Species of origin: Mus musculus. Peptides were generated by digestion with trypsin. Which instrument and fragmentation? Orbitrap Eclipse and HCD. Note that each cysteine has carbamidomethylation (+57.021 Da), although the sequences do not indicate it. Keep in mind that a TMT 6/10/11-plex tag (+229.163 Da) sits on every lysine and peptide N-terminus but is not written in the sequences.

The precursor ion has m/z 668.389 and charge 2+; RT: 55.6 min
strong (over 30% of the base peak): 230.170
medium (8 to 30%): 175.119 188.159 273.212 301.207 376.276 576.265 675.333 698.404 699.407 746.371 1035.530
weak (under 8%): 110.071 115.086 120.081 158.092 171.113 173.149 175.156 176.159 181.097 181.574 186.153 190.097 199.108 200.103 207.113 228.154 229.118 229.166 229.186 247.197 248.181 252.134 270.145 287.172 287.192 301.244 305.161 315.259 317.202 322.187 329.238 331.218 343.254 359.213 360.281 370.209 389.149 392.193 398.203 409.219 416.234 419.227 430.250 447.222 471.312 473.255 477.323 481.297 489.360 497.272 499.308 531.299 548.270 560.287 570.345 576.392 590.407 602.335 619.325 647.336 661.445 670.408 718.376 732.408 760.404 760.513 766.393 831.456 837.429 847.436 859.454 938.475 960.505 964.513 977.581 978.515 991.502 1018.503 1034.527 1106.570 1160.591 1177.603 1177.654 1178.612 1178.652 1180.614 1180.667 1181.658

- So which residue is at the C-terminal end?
  Lysine, i.e. K.

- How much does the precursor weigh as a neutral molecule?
  In daltons, 1334.763, from (m/z − 1.00728) × 2.

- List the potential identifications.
  GCEVALTK (prob. 0.99)

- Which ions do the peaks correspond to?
  m/z 230.170: tag ion
m/z 576.265: b(3)+
m/z 376.276: y(1)+
m/z 746.371: b(5)+
m/z 675.333: b(4)+
m/z 477.323: y(2)+
m/z 548.270: a(3)+
m/z 661.445: y(4)+
m/z 859.454: b(6)+
m/z 419.227: a(2)+
m/z 447.222: b(2)+
m/z 590.407: y(3)+
m/z 287.192: b(1)+
m/z 647.336: a(4)+
m/z 760.513: y(5)+
m/z 960.505: b(7)+
m/z 718.376: a(5)+
m/z 831.456: a(6)+
m/z 389.149: int(CEV)
Probably mixed in: APTAQVESFR (2+, m/z 667.87): y(1)+ 175.119, y(2)+ 322.187, y(3)+ 409.219, b(3)+ 499.308, b(4)+ 570.345, b(5)+ 698.404, y(9)+ 1034.527